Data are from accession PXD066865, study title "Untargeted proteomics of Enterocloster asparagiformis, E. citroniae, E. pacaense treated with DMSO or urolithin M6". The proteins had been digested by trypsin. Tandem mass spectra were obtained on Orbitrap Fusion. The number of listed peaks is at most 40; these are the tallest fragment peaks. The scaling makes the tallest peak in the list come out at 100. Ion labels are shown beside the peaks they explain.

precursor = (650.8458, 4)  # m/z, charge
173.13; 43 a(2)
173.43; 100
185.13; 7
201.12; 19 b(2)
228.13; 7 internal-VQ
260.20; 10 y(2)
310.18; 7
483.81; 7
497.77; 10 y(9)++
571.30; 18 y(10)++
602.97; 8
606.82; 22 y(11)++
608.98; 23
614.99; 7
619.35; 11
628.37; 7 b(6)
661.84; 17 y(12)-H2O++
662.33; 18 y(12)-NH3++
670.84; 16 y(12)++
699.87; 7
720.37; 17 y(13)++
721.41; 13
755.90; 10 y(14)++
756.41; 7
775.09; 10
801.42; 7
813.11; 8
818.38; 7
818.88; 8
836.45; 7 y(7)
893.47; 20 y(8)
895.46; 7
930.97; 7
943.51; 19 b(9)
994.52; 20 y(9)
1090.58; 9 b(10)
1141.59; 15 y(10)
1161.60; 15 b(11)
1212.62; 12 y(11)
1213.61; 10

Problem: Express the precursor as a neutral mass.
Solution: Taking the proton mass 1.00728 off the m/z and then multiplying by 4 gives 2599.354 Da.

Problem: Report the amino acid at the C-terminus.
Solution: Lysine, symbol K.

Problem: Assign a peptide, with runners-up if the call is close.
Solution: SLIGKEISDFAVQAFTGN[+0.9840]GFKEIK
Reliability: 0.98

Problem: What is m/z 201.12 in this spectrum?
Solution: You are looking at b(2) at m/z 201.12, which corresponds to the first 2 residues (SL), charge 1+.

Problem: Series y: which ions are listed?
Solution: y2, y7, y8, y9, y10, y11, y12, y13 and y14.

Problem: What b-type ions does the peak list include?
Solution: b2, b6, b9, b10 and b11.